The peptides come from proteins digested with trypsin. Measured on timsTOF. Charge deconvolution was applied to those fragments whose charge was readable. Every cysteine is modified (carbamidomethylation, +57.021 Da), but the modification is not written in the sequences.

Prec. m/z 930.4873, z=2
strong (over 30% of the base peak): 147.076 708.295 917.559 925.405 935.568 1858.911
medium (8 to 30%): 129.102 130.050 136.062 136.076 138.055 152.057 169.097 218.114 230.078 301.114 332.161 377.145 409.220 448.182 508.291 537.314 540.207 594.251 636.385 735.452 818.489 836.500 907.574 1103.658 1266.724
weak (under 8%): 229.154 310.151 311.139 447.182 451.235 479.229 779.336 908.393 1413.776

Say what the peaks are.
147.076 -> y1+, 218.114 -> y2+, 447.182 -> y4+, 594.251 -> y5+, 925.405 -> y8+, 537.314 -> b5+, 636.385 -> b6+, 735.452 -> b7+, 836.500 -> b8+, 935.568 -> b9+, 1103.658 -> b11+, 1266.724 -> b12+, 130.050 -> y1-NH3+, 818.489 -> b8-H2O+, 917.559 -> b9-H2O+, 907.574 -> a9+, 169.097 -> int(PA), 230.078 -> int(ND), 301.114 -> int(NDA), 310.151 -> int(THA), 311.139 -> int(YF), 332.161 -> int(PAY), 377.145 -> int(FND), 409.220 -> int(VTHA), 448.182 -> int(FNDA), 479.229 -> int(PAYF), 540.207 -> int(YFND), 708.295 -> int(PAYFND), 136.076 -> immonium Y

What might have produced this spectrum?
KVTHAVVTVPAYFNDAQ (confidence 99%)